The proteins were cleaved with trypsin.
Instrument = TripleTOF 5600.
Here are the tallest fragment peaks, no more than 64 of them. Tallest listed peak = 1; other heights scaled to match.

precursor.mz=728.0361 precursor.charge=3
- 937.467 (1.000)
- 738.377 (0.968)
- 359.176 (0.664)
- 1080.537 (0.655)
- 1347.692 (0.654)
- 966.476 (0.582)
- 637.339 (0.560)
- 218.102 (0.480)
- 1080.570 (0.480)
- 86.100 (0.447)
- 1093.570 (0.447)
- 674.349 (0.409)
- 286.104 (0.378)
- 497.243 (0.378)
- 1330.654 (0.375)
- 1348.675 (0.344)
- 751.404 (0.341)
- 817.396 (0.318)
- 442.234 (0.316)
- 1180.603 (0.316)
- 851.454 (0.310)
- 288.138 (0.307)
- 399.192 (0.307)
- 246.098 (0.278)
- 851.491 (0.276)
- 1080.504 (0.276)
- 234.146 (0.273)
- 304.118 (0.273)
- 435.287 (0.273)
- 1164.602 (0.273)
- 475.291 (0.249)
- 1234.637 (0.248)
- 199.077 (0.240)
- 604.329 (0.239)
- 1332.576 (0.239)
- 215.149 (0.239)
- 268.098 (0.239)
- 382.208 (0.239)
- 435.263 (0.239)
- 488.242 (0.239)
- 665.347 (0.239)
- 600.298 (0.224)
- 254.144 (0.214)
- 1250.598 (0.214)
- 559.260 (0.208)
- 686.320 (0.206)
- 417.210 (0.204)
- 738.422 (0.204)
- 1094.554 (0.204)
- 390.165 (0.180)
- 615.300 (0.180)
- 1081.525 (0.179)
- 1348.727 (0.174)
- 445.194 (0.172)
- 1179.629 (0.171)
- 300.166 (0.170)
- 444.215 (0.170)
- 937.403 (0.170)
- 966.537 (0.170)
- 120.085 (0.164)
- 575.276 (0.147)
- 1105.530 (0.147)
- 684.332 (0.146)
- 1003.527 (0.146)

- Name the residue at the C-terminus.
  It is arginine (R).

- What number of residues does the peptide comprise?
  Peptide length = 20 residues.

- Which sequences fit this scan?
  {"DTSLASFIPAVNDLTSDLFR": "near certain, 99%"}

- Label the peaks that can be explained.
  738.377 -> y(6), 1080.537 -> y(9), 1347.692 -> y(12), 966.476 -> y(8), 637.339 -> y(5), 674.349 -> y(12)++, 286.104 -> b(3)-H2O, 1330.654 -> y(12)-NH3, 817.396 -> b(8)-H2O, 442.234 -> int. VNDL, 851.454 -> y(7), 399.192 -> b(4)-H2O, 304.118 -> b(3), 382.208 -> int. PAVN, 435.263 -> y(3), 488.242 -> b(5), 665.347 -> y(12)-H2O++, 575.276 -> b(6), 1003.527 -> b(10)

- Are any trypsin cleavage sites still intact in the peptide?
  It has none.

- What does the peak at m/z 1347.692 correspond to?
  The ion at m/z 1347.692 is y(12), corresponding to the last 12 residues (PAVNDLTSDLFR), charge 1+.